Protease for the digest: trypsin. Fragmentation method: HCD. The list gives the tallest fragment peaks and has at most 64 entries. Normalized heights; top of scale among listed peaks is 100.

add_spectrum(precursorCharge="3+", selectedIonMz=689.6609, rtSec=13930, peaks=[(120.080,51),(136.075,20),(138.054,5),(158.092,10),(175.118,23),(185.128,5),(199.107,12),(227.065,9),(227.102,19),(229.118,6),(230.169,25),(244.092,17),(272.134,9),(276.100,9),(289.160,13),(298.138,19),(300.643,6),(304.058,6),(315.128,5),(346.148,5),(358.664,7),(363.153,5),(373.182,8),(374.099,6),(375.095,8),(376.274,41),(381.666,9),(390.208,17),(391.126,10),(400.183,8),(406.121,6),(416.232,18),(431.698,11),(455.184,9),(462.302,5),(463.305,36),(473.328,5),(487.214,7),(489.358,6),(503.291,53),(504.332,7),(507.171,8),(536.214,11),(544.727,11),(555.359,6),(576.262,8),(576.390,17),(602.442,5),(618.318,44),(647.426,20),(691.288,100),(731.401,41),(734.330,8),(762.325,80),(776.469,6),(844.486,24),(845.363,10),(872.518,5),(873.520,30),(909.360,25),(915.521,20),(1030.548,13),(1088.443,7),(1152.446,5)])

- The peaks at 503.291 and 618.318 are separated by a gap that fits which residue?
  The interval measures 115.027 and matches aspartate (D), residue mass 115.027.

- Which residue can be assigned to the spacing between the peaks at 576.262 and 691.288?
  With a residue mass of 115.027, aspartate (D) matches the gap of 115.026.

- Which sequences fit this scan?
  [TMT6plex]-ADC[Carbamidomethyl]DAM[Oxidation]QDALLDITGGR (very high)

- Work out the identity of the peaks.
  158.092 y1-NH3, 175.118 y1, 185.128 int(AL), 229.118 int(LD), 230.169 whole tag, 244.092 int(QD), 272.134 y3-NH3, 276.100 int(M[Oxidation]Q), 289.160 y3, 315.128 int(QDA), 373.182 y4-NH3, 390.208 y4, 391.126 int(M[Oxidation]QD), 416.232 b2, 503.291 y5, 576.262 b3, 618.318 y6, 691.288 b4, 731.401 y7, 734.330 a5, 762.325 b5, 844.486 y8, 845.363 b6-CH4SO, 909.360 b6, 915.521 y9, 1030.548 y10, 1088.443 b8-CH4SO, 1152.446 b8